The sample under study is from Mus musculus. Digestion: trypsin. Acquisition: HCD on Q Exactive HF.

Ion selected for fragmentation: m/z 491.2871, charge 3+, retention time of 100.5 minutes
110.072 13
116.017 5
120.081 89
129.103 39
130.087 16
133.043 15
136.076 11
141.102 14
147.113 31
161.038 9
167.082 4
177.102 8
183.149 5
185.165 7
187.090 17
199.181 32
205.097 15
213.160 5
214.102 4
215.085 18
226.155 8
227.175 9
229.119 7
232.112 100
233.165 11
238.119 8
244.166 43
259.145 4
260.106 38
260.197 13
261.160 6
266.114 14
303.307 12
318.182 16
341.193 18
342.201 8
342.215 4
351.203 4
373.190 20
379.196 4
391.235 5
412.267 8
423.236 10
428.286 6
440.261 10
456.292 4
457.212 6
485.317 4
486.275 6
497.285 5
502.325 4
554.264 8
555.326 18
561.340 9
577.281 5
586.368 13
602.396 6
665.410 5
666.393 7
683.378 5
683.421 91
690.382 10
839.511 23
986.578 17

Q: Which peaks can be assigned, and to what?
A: {"147.113": "y1 +K", "244.166": "y2 +P", "586.368": "y5 +SRV", "683.421": "y6 +P", "342.215": "y6^2", "839.511": "y8 +GV", "986.578": "y9 +F", "260.106": "b2 +C[Carbamidomethyl]V", "373.190": "b3 +L", "486.275": "b4 +I", "129.103": "y1-H2O", "130.087": "y1-NH3", "226.155": "y2-H2O", "665.410": "y6-H2O", "666.393": "y6-NH3", "133.043": "a1", "232.112": "a2", "177.102": "int FG-CO", "185.165": "int VL-CO", "199.181": "int LI-CO", "205.097": "int FG", "213.160": "int VL", "227.175": "int LI", "233.165": "int IF-CO", "261.160": "int IF", "318.182": "int IFG", "341.193": "int PSR", "440.261": "int VPSR", "120.081": "imm. F"}

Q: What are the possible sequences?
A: C[Carbamidomethyl]VLIFGVPSRVPK, probability 99%

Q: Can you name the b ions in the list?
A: b2, b3 and b4.

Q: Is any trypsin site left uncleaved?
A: Yes, 1; the enzyme did not cut after R10.

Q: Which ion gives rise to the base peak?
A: Assignment for m/z 232.112: a2, i.e. the first 2 residues (CV), charge 1+, minus CO.

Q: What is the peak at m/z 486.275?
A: m/z 486.275 corresponds to b4, i.e. the first 4 residues (CVLI), charge 1+.